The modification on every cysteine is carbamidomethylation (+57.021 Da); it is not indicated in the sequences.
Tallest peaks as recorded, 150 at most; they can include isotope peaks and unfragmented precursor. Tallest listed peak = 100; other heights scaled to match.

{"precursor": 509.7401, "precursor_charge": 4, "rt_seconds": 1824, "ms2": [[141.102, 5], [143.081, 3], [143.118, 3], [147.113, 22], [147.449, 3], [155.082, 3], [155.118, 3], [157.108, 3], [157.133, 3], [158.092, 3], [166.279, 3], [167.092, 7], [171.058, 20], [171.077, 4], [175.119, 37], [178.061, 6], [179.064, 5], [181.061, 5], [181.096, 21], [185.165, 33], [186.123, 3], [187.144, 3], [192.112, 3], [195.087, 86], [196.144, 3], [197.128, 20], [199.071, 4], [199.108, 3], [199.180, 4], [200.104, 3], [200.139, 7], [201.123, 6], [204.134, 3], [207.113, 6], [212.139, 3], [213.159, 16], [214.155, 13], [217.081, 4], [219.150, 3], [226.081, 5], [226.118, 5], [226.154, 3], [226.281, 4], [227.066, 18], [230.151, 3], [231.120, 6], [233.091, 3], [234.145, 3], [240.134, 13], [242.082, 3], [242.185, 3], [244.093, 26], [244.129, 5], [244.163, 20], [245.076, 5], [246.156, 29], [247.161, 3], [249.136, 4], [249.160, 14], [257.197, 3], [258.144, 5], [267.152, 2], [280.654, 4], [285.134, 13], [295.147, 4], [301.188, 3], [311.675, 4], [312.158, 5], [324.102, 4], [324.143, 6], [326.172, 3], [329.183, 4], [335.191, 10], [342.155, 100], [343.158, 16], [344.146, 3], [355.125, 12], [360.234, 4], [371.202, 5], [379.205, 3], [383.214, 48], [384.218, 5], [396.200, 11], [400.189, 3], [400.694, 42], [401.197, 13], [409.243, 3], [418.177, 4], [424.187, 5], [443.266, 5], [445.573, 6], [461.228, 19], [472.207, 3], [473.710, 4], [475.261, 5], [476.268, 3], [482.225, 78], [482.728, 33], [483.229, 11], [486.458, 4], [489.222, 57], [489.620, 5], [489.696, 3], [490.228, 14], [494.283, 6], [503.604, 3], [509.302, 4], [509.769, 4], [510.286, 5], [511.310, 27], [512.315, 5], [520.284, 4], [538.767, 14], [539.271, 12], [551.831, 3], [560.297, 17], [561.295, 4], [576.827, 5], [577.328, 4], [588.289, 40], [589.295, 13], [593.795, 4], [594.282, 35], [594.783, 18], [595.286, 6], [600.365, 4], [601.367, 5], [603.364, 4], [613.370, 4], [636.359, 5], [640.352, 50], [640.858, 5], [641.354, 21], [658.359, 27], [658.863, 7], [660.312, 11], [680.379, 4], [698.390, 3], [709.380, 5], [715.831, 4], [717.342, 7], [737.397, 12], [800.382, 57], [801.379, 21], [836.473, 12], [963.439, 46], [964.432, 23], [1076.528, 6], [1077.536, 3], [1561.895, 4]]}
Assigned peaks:
175.119: y1
246.156: y2
383.214: y3
192.112: y3²⁺
640.352: y5
800.382: y6
400.694: y6²⁺
963.439: y7
482.225: y7²⁺
1076.528: y8
538.767: y8²⁺
660.312: y10²⁺
195.087: b2
342.155: b3
489.222: b4
588.289: b5
157.108: y1-H2O
158.092: y1-NH3
494.283: y4-NH3
311.675: y5-H2O²⁺
473.710: y7-NH3²⁺
593.795: y9-H2O²⁺
594.282: y9-NH3²⁺
715.831: y11-H2O²⁺
324.143: b3-H2O
167.092: a2
461.228: a4
560.297: a5
217.081: internal ED-CO
227.066: internal ED-H2O
230.151: internal EK-CO
240.134: internal EK-H2O
244.093: internal DQ
245.076: internal ED
258.144: internal EK
285.134: internal HF
324.102: internal YC
344.146: internal VED
418.177: internal CEK
247.161: y2 isotope
343.158: b3 isotope
384.218: y3 isotope
401.197: y6²⁺ isotope
482.728: y7²⁺ isotope
483.229: y7²⁺ 2nd isotope
490.228: b4 isotope
539.271: y8²⁺ isotope
561.295: a5 isotope
589.295: b5 isotope
594.783: y9-NH3²⁺ isotope
595.286: y9-NH3²⁺ 2nd isotope
641.354: y5 isotope
801.379: y6 isotope
1077.536: y8 isotope
Peptide: GHFFVEDQIYCEKHAR (prob. 99%)
Mods: only the fixed ones
Chemical formula: C91H130N26O26S
Cleavages seen: 12 of 15
Precursor neutral mass: 2034.931 Da
Residues whose order the peaks leave open: G1-H2, D7-Q8, E12-K13

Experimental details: Taxonomy: Homo sapiens. Recorded for this sample: clinical group: rheumatoid arthritis; material: CD14+ monocytes; method: LC-MS/MS Q Exactive. For digestion, trypsin was used. The fragmentation method was HCD.